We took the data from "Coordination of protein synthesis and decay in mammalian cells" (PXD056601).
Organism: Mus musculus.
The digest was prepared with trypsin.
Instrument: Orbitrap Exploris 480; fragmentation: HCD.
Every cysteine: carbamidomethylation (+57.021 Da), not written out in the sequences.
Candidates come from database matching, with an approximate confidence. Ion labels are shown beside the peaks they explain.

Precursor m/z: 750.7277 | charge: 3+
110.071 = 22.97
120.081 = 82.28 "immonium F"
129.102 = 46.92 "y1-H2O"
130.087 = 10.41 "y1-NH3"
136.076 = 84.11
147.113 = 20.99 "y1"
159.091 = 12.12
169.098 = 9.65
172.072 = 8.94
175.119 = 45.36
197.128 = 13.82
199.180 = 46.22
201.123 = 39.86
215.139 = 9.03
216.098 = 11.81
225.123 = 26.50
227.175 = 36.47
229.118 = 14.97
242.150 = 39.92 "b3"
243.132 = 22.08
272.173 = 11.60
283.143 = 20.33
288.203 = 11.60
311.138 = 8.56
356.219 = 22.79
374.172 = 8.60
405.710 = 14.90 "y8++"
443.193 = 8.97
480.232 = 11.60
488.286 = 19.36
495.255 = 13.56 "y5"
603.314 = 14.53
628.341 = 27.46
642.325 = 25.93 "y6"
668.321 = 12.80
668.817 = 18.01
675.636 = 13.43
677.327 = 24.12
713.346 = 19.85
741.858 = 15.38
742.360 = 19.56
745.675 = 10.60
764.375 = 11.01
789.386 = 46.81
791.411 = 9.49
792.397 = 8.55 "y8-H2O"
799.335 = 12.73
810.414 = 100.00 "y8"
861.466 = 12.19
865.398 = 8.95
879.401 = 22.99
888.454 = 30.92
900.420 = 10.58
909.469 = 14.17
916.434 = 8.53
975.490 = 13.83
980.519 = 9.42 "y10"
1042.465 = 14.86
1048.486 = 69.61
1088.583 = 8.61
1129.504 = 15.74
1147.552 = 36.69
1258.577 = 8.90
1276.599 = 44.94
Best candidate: GALLSDVKDGVSQAVPAFGFGSK, 90%
PTMs: none; Precursor mass error: -3.5 ppm; Intensity explained: 25%; Cleavages seen: 6 of 22; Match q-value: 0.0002; Protein match: Nucleoporin NUP42 (Nup42, Q8CIC2); Position in protein: 201-223; Taxon: Mus musculus; Observed mass: 2249.161 Da